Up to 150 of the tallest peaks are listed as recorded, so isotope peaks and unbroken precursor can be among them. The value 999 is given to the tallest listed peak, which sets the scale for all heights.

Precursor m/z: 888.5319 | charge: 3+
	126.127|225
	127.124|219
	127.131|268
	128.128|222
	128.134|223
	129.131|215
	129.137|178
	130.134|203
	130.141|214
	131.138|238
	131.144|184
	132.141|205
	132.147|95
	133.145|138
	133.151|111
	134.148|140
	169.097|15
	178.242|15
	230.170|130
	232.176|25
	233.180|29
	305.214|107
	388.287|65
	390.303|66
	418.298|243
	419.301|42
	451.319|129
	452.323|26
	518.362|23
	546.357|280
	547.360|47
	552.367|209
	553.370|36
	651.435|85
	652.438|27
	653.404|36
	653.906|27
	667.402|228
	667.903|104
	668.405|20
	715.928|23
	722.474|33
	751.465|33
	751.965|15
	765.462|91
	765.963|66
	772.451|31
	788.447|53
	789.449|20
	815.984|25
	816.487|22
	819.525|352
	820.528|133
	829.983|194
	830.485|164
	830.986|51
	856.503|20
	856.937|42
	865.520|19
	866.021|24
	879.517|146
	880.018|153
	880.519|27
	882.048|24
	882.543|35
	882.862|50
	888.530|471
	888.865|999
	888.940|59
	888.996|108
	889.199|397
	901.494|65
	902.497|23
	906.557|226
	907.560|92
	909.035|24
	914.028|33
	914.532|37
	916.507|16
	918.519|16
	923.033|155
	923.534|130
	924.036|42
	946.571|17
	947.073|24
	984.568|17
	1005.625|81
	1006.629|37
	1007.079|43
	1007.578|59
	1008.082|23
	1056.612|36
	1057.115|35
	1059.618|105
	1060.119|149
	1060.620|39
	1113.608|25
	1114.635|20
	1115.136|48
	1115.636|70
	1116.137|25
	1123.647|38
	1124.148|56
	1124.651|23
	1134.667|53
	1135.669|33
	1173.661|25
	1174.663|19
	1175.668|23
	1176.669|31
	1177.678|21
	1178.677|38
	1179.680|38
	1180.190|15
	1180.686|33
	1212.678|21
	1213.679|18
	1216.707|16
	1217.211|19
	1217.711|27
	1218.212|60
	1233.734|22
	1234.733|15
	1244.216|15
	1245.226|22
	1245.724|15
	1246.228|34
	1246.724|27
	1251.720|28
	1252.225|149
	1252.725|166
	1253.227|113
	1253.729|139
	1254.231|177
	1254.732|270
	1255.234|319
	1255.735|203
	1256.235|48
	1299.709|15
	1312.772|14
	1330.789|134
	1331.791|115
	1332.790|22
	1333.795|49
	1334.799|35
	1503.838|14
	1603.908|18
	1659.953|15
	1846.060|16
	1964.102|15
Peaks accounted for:
888.865: parent+++ isotope
888.530: parent+++
889.199: parent+++ 2nd isotope
819.525: y5
546.357: b2
127.131: reporter
418.298: b1
131.138: reporter
667.402: b6++
906.557: y6
126.127: reporter
128.134: reporter
128.128: reporter
127.124: reporter
129.131: reporter
130.141: reporter
552.367: y2
132.141: reporter
130.134: reporter
829.983: b9++
131.144: reporter
129.137: reporter
830.485: b9++ isotope
923.033: b11++
880.018: b10++ isotope
1060.119: y14++ isotope
879.517: b10++
134.148: reporter
133.145: reporter
1330.789: y10
820.528: y5 isotope
923.534: b11++ isotope
451.319: y1
1331.791: y10 isotope
133.151: reporter
305.214: tag ion
1059.618: y14++
667.903: b6++ isotope
132.147: reporter
907.560: y6 isotope
765.462: b8++
651.435: y3
1005.625: y7
1115.636: y15-NH3++ isotope
765.963: b8++ isotope
390.303: a1
901.494: b5
1007.578: b13++ isotope
1124.148: y15++ isotope
1134.667: y8
788.447: PEEK[TMTpro] internal
830.986: b9++ 2nd isotope
882.862: parent-NH3+++
1333.795: b6
1115.136: y15-NH3++
547.360: b2 isotope
1007.079: b13++
924.036: b11++ 2nd isotope
419.301: b1 isotope
1060.620: y14++ 2nd isotope
1123.647: y15++
914.532: b11-H2O++ isotope
1006.629: y7 isotope
553.370: y2 isotope
1056.612: b14++
882.543: y11++ isotope
1057.115: b14++ isotope
1334.799: b6 isotope
914.028: b11-H2O++
1135.669: y8 isotope
722.474: y4
772.451: b4
652.438: y3 isotope
880.519: b10++ 2nd isotope
452.323: y1 isotope
1116.137: y15-NH3++ 2nd isotope
947.073: y12++ isotope
882.048: y11++
518.362: a2
715.928: b7++
1124.651: y15++ 2nd isotope
902.497: b5 isotope
1008.082: b13++ 2nd isotope
1233.734: y9
1332.790: y10 2nd isotope
1114.635: y15-H2O++
668.405: b6++ 2nd isotope
789.449: PEEK[TMTpro] internal isotope
946.571: y12++
984.568: PEEK[TMTpro]PV internal
1216.707: y9-NH3
169.097: PA internal
1234.733: y9 isotope
1312.772: y10-H2O
Match: [TMTpro]-IQPEEK[TMTpro]PVEVSPAVTK[TMTpro]
Certainty: 99%
PTMs: a TMTpro tag on the N-terminus, a TMTpro tag on K6 and a TMTpro tag on K16 | Molecular formula: C102[13C]21H206N22[15N]6O35 | Calculated monoisotopic mass: 2662.5727 Da | Mass error: +0.4 ppm | From protein: Spartin (SPART, Q8N0X7) | Location: 460-475 | Observed mass: 2662.574 Da

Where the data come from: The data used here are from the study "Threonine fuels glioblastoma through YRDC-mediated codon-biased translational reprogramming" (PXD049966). The sample was taken from Homo sapiens. Sample details: strain: GSC456; material: glioblastoma stem cells; health: glioblastoma; fraction: 04. The peptides result from digestion with trypsin. Precursors were fragmented using HCD; instrument: Orbitrap Fusion Lumos.